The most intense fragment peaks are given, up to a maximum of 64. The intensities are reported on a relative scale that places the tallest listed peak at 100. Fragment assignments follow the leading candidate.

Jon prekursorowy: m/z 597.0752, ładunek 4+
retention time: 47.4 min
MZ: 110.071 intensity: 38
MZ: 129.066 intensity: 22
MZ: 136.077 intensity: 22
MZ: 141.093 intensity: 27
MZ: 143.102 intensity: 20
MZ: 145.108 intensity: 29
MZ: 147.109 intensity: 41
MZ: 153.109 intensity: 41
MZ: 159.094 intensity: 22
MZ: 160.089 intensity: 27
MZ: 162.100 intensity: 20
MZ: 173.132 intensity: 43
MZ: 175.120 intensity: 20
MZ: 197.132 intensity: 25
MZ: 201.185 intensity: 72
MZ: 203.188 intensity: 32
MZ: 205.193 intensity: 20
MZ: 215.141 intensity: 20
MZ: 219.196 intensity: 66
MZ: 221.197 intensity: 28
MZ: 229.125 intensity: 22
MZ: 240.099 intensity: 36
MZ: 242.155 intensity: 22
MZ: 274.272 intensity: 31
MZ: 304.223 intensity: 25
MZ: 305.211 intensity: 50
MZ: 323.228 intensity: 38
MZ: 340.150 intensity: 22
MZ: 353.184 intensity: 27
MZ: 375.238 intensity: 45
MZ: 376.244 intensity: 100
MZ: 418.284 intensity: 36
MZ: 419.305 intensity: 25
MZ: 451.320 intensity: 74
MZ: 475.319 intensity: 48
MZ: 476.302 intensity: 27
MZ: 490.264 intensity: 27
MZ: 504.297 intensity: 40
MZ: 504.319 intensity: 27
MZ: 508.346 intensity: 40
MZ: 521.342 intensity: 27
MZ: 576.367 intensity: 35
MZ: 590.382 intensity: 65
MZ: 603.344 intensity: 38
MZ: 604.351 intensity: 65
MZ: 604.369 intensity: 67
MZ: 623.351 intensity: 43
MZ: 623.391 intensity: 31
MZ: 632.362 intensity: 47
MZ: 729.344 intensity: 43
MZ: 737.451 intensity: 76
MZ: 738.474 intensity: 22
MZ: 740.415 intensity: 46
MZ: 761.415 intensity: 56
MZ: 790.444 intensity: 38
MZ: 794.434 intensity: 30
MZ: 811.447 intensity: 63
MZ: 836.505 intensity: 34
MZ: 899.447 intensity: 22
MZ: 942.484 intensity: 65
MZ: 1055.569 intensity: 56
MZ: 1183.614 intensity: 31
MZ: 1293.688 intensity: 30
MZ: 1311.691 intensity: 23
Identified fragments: 376.244 = b1 | 604.369 = a3 | 942.484 = y8 | 811.447 = y7 | 761.415 = b4 | 1055.569 = y9 | 305.211 = cleaved tag | 632.362 = b3 | 740.415 = y6 | 375.238 = y3 | 110.071 = H immonium | 603.344 = y5 | 1183.614 = y10 | 1293.688 = y11-H2O | 490.264 = y4 | 1311.691 = y11 | 175.120 = y1
Best match: [iTRAQ8plex]-AQQEITVQQLMAHLDSIR [almost certain, 99%]
Mods: an iTRAQ 8-plex tag on the N-terminus | Chemical formula: C95[13C]7H173N30[15N]O32S | Monoisotopic mass: 2384.2789 Da | Explained intensity: 33% | Bonds covered: 13 of 17 | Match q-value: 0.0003 | Neutral mass: 2384.272 Da

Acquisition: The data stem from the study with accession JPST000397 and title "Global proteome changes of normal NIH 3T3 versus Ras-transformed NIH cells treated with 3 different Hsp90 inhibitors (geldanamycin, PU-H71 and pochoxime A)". The sample under study is from Mus musculus. Experimental condition: material: cultured fibroblast cells; time: 24 h treatment; medium: DMEM with 10% fetal bovine serum; mixed in run: normal NIH-3T3 and Ras-transformed NIH-3T3 cells treated with vehicle (DMSO), geldanamycin, PU-H71 or pochoxime A. Enzyme: trypsin. The instrument in this experiment was TripleTOF 5600.